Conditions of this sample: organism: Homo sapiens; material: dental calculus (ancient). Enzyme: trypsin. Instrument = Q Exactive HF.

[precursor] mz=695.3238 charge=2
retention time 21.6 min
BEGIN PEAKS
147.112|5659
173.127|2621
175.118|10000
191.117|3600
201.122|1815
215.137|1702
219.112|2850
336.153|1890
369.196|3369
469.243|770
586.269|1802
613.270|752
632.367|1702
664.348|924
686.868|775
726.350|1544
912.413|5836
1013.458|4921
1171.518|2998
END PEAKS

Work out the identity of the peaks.
175.118 = y1 +R; 369.196 = y3 +HG; 613.270 = y5 +ED; 726.350 = y6 +L; 912.413 = y8 +GQ(deam); 1013.458 = y9 +T; 1171.518 = y11 +SA; 586.269 = y11^2; 219.112 = b2 +FA; 191.117 = a2

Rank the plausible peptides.
FASATGQ(deam)LEDHGR
Chance of being right: 0.98
Other candidates: n/a

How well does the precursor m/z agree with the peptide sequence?
The m/z calculates to 695.3233, so the error is +0.7 ppm.

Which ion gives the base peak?
The ion y1 gives the peak at m/z 175.118; it corresponds to the last residue (R), charge 1+.

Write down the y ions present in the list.
y1, y3, y5, y6, y8, y9 and y11.

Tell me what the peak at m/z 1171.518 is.
What appears at m/z 1171.518 is y11, namely the last 11 residues (SATGQLEDHGR), charge 1+.